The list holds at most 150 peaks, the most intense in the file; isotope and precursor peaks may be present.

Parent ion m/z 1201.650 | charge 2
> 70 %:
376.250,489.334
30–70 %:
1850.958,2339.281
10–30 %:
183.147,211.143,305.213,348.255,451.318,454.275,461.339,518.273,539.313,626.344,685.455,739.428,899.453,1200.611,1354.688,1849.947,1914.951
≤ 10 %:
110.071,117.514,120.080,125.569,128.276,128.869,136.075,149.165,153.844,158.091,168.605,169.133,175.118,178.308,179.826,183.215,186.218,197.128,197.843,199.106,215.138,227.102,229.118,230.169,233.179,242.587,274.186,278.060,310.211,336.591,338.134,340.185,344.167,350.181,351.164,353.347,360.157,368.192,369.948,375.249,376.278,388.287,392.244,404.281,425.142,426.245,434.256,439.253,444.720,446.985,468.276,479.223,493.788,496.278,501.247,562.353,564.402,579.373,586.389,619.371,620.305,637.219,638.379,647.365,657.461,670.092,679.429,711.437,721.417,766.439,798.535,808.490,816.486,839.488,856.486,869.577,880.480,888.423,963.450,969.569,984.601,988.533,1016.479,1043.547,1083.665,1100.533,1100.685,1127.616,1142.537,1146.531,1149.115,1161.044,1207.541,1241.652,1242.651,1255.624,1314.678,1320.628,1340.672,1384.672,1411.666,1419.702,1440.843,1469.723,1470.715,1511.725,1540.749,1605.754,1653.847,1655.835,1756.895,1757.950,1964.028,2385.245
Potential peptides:
1) [TMTpro]-AIPVLADVLQDTSQEPM[Oxidation]VR - firm, 99%
Calculated monoisotopic mass: 2401.2848 Da | Matched intensity: 42% | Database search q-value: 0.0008 | Source protein: Deoxyhypusine hydroxylase (Dohh, Q99LN9) | Organism: Mus musculus | Measured neutral mass: 2401.285 Da | Order not fixed by the main ion series: L9-D11, T12-E15, P16-M17
Ion assignments: b1 (376.250); b2 (489.334); y8-CH4SO (899.453); a2 (461.339); y4-CH4SO (454.275); intact tag (305.213); a1 (348.255); y17-CH4SO (1849.947); b4 (685.455); y4 (518.273); y12-CH4SO (1354.688); y1 (175.118); b7 (984.601); y15-CH4SO (1653.847); internal IPV (310.211); y11-CH4SO (1255.624); b5 (798.535); y14-CH4SO (1540.749); y8 (963.450); b6 (869.577); a4 (657.461); y13-CH4SO (1469.723); y10-CH4SO (1142.537); b8 (1083.665); y1-NH3 (158.091); y2 (274.186); y4-NH3 (501.247); internal PVLAD (496.278); b3 (586.389)

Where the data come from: The sample material stems from Mus musculus. Conditions of this sample: strain: C57BL/6J; genotype: wild type; mixed in run: ages 6, 15, 24 and 30 months. The peptides result from digestion with trypsin. Spectra were acquired on Orbitrap Fusion Lumos.